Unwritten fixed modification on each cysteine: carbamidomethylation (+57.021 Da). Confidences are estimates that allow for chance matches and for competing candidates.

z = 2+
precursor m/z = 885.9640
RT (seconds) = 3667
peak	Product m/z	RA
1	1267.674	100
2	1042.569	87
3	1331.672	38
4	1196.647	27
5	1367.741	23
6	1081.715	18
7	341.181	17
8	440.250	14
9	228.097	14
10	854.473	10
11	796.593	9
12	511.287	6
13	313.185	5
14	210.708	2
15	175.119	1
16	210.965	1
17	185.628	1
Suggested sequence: [Formyl]-AQLVAM[Oxidation]APIKDEWVR
How sure: 35%
Interpreted peaks: y1 = 175.119; y8 = 1042.569; y11 = 1331.672; b2 = 228.097; b3 = 341.181; b4 = 440.250; b5 = 511.287; y10-CH4SO = 1196.647; y11-CH4SO = 1267.674; a3 = 313.185

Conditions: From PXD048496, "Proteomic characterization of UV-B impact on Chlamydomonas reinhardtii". Organism: Chlamydomonas reinhardtii. Conditions of this sample: material: cells, membrane-enriched pellet; treatment: UV-B; time: 16 h; medium: High Salt Medium. Enzymatic digestion was performed using trypsin. The measurements were made on Q Exactive HF.